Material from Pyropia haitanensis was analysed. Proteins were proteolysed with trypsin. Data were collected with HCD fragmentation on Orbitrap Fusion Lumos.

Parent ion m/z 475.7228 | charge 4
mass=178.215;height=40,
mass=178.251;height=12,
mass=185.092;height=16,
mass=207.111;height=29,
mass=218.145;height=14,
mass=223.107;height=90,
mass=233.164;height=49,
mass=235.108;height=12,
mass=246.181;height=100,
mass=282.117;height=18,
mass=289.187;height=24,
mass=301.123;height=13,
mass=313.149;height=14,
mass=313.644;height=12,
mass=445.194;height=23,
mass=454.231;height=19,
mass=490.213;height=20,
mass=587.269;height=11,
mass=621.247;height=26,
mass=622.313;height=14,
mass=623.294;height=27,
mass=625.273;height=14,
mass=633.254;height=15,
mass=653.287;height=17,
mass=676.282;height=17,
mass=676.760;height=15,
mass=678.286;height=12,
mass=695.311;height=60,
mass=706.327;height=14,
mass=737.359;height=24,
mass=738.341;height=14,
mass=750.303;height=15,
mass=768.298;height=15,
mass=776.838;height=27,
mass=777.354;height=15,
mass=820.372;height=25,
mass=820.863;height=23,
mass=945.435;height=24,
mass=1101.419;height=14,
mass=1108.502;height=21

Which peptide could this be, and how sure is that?
1. LFSYGSHYAHDFADAAK 0.99

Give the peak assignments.
- 233.164: a2
- 282.117: int GSH
- 289.187: y3
- 622.313: y6
- 623.294: y11++
- 695.311: y13++
- 737.359: y7
- 776.838: y14++
- 820.372: y15++
- 945.435: y9
- 1108.502: y10